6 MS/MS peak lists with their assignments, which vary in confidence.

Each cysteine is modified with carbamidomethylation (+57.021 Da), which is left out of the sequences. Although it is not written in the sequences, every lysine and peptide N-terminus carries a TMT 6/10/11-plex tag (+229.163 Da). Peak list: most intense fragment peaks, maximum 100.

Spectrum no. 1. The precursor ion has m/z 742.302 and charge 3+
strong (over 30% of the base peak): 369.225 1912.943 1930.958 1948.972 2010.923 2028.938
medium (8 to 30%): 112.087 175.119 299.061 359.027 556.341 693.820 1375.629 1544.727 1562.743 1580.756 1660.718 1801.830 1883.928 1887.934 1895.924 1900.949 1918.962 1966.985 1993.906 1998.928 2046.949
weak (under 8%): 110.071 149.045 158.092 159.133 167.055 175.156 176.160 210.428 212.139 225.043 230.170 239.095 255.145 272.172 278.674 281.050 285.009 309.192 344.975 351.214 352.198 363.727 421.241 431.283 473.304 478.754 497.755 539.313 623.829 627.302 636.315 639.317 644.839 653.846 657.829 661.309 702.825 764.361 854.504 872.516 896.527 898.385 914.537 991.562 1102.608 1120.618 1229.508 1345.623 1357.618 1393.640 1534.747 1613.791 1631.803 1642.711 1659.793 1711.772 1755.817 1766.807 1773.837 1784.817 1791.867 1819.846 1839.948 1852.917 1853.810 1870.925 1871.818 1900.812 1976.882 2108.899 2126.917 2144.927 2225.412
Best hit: SRT(+79.97)PSRHSCS(+79.97)GSS(+79.97)PPR
Confidence in the match: low
Competing matches: SRT(+79.97)PSRHSCSGS(+79.97)S(+79.97)PPR [very low]; SRT(+79.97)PSRHS(+79.97)CSGSS(+79.97)PPR [very low]
Too few site-determining ions to place the modification firmly.
Matched peaks (best match): 369.225 [y3] | 175.119 [y1] | 556.341 [b3-98] | 112.087 [R-17 immonium] | 351.214 [y3-18] | 230.170 [intact tag] | 272.172 [y2] | 110.071 [H immonium] | 1120.618 [b8-98] | 352.198 [y3-17] | 896.527 [b6-98] | 255.145 [y2-17] | 473.304 [b2] | 158.092 [y1-17] | 278.674 [b3-98^2+] | 497.755 [b6^2+]

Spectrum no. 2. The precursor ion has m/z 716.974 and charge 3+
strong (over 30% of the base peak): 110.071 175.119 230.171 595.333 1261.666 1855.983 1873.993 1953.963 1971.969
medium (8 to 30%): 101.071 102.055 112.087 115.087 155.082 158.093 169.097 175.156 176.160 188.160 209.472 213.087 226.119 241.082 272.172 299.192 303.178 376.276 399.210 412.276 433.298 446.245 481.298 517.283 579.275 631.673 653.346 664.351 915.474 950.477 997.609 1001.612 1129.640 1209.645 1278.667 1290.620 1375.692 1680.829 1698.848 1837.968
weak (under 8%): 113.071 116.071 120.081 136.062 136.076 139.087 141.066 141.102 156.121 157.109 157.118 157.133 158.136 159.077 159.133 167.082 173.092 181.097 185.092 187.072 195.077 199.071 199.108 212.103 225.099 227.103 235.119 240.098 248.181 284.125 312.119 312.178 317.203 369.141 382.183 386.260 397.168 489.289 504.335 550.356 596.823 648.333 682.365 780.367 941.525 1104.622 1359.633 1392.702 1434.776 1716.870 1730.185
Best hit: not identified

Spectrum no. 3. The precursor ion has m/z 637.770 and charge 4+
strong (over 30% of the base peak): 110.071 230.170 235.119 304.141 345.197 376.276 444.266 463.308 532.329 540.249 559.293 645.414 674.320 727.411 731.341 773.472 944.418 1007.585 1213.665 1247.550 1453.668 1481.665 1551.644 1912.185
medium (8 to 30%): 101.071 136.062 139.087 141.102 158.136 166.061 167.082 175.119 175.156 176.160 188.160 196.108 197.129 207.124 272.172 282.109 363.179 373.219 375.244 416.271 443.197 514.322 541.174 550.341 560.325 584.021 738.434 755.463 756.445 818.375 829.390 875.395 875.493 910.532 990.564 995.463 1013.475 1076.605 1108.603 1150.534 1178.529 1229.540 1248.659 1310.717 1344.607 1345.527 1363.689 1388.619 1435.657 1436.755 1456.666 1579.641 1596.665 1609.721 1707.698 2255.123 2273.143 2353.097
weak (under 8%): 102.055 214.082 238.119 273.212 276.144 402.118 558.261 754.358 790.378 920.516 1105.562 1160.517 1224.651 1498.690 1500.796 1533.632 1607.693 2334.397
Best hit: DVDDGSGS(+79.97)PHS(+79.97)PHQLS(+79.97)SK
Confidence in the match: fairly high
Competing matches: n/a
Matched peaks: 230.170 [intact tag] | 645.414 [y4-98] | 674.320 [b4] | 559.293 [b3] | 532.329 [y3-98] | 731.341 [b5] | 110.071 [H immonium] | 463.308 [y2] | 376.276 [y1] | 1007.585 [y7-98] | 944.418 [b8-98] | 345.197 [b1] | 773.472 [y5-98] | 444.266 [b2] | 101.071 [Q immonium] | 818.375 [b6] | 910.532 [y6-98] | 1579.641 [b13-98] | 1178.529 [b10-98] | 416.271 [a2] | 1707.698 [b14-98] | 363.179 [int(PHQ)] | 875.395 [b7] | 1345.527 [b11-98] | 1105.562 [y7] | 790.378 [a6] | 402.118 [int(S(+79.97)PH)]

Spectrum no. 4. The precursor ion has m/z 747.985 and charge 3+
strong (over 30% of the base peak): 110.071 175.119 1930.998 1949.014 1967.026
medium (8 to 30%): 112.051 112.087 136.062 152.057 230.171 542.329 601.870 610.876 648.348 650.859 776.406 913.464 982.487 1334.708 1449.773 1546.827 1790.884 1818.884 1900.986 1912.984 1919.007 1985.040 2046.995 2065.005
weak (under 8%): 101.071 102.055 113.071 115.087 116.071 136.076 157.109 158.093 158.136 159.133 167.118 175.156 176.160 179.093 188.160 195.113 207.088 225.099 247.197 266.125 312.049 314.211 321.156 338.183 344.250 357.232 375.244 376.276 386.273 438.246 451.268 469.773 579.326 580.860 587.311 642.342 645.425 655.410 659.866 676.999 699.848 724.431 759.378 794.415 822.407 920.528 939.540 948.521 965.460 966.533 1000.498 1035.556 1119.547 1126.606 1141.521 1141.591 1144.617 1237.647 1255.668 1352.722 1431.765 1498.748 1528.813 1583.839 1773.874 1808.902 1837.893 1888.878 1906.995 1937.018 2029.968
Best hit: RSS(+79.97)LS(+79.97)SHSHQS(+79.97)QIYR
Confidence in the match: very low
Competing matches: RS(+79.97)SLS(+79.97)SHSHQS(+79.97)QIYR [very low]; RSS(+79.97)LSS(+79.97)HSHQS(+79.97)QIYR [very low]; RS(+79.97)SLSS(+79.97)HSHQS(+79.97)QIYR [very low]
Too few site-determining ions to place the modification firmly.
Matched peaks (best match): 110.071 [H immonium] | 175.119 [y1] | 230.171 [intact tag] | 542.329 [b3-98] | 776.406 [y6-98] | 112.087 [R-17 immonium] | 648.348 [y5-98] | 913.464 [y7-98] | 338.183 [y2] | 136.076 [Y immonium] | 158.093 [y1-17] | 1000.498 [y8-98] | 321.156 [y2-17] | 579.326 [y4] | 386.273 [b1] | 655.410 [b4-98] | 822.407 [b5-98] | 101.071 [Q immonium] | 157.109 [y1-18] | 451.268 [y3]

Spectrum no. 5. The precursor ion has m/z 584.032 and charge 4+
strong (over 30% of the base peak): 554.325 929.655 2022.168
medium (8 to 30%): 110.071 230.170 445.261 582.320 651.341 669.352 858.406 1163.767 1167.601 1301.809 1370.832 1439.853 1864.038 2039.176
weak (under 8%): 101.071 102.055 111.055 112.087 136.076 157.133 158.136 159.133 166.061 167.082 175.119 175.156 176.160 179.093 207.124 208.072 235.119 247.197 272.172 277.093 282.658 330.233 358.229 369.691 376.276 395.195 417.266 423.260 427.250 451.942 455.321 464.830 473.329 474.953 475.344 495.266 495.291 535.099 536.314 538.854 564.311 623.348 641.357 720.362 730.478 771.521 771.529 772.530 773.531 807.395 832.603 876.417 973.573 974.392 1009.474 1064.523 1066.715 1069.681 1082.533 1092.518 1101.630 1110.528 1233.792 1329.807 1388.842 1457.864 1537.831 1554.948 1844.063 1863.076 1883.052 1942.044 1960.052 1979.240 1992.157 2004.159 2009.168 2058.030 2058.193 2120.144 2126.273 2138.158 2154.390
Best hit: QSHSS(+79.97)S(+79.97)S(+79.97)PHPKVK
Confidence in the match: fairly high
Competing matches: QSHS(+79.97)SS(+79.97)S(+79.97)PHPKVK [very low]
Too few site-determining ions to place the modification firmly.
Matched peaks (best match): 929.655 [y4] | 554.325 [a3] | 582.320 [b3] | 110.071 [H immonium] | 1163.767 [y6] | 230.170 [intact tag] | 445.261 [b2] | 669.352 [b4] | 651.341 [b4-18] | 358.229 [b1] | 1066.715 [y5] | 235.119 [int(PH)] | 376.276 [y1] | 207.124 [int(PH-28)] | 641.357 [a4] | 475.344 [y2] | 417.266 [a2] | 455.321 [int(PK)] | 832.603 [y3] | 427.250 [b2-18] | 330.233 [a1] | 282.658 [b3-18^2+] | 101.071 [Q immonium] | 369.691 [b5-98^2+] | 564.311 [b3-18]

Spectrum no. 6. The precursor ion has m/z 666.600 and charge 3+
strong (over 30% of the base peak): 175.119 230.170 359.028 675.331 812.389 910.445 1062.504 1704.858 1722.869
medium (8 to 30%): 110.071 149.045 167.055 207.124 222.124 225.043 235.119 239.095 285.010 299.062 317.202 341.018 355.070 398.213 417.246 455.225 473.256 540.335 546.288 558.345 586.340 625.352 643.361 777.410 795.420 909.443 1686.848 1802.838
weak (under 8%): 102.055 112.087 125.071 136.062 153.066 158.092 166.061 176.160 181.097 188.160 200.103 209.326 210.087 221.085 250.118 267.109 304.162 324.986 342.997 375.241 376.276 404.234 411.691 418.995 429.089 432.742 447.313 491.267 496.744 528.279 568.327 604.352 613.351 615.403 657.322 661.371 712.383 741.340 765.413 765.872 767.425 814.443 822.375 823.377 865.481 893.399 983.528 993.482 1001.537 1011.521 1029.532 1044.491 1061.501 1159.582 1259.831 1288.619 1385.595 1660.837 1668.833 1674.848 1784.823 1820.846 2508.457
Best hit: SSS(+79.97)LGS(+79.97)T(+79.97)PHEELER
Confidence in the match: low
Competing matches: n/a
Matched peaks: 812.389 [y6] | 675.331 [y5] | 175.119 [y1] | 230.170 [intact tag] | 473.256 [b3-98] | 643.361 [b5-98] | 546.288 [y4] | 110.071 [H immonium] | 455.225 [y7^2+] | 586.340 [b4-98] | 417.246 [y3] | 909.443 [y7] | 317.202 [b1] | 657.322 [y5-18] | 404.234 [b2] | 102.055 [E immonium] | 741.340 [b5] | 158.092 [y1-17] | 304.162 [y2] | 112.087 [R-17 immonium] | 496.744 [y8-98^2+] | 528.279 [y4-18]

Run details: The biological material was derived from Homo sapiens. Sorted SFTPCtdTomato+ iAEC2s on day 113; guanidinium lysis, trypsin digestion, TMT-11plex labelling, high-pH reverse-phase fractionation into 12 fractions, Fe-NTA phosphopeptide enrichment; nanoLC-MS/MS on Q Exactive HF-X with HCD. The proteins were cleaved with trypsin. Mass spectrometer used: Q Exactive HF-X. Where isotope peaks gave a fragment's charge, it was converted to its singly charged m/z.